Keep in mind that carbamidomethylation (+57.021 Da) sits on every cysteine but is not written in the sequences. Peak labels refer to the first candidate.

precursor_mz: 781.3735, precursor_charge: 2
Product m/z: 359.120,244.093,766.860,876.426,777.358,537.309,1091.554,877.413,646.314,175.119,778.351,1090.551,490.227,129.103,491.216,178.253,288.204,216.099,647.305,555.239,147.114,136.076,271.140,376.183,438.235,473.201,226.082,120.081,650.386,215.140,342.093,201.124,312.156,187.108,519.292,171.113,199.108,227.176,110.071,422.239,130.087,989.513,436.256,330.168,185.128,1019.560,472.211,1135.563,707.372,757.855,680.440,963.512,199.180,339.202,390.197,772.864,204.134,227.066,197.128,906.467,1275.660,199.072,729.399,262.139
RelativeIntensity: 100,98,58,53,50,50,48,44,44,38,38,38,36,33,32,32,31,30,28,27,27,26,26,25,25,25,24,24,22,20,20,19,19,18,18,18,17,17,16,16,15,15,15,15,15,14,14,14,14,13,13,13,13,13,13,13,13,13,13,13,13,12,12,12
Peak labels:
y1-H2O+: 129.103
y1-NH3+: 130.087
y1+: 147.114
internal-IT-H2O: 197.128
internal-IT: 215.140
a2+: 216.099
b2-H2O+: 226.082
b2-NH3+: 227.066
b2+: 244.093
y2+: 262.139
internal-GVN: 271.140
internal-DIT-H2O: 312.156
internal-DIT: 330.168
b3-NH3+: 342.093
b3+: 359.120
y3+: 376.183
b4+: 472.211
y4-NH3+: 473.201
y4+: 490.227
b5-H2O+: 555.239
y6+: 646.314
prec-NH3++: 772.864
y7+: 777.358
y8+: 876.426
y9+: 989.513
y10+: 1090.551
y10+ 13C: 1091.554
Candidate: NEDITIVMGVNNDK
Confidence in the match: 90%
Competing matches: none found
Chemical formula: C64H108N18O25S
Calculated mass: 1560.7454 Da
Precursor mass error: -8.3 ppm
Intensity explained: 52%
Backbone bonds with an ion: 11 of 13
Neutral mass: 1560.732 Da

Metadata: Origin (species): Moorella thermoacetica ATCC 39073. Sample conditions: strain: ATCC 39073. The proteins underwent trypsin digestion. Note that the data were acquired on Orbitrap Fusion Lumos with HCD fragmentation.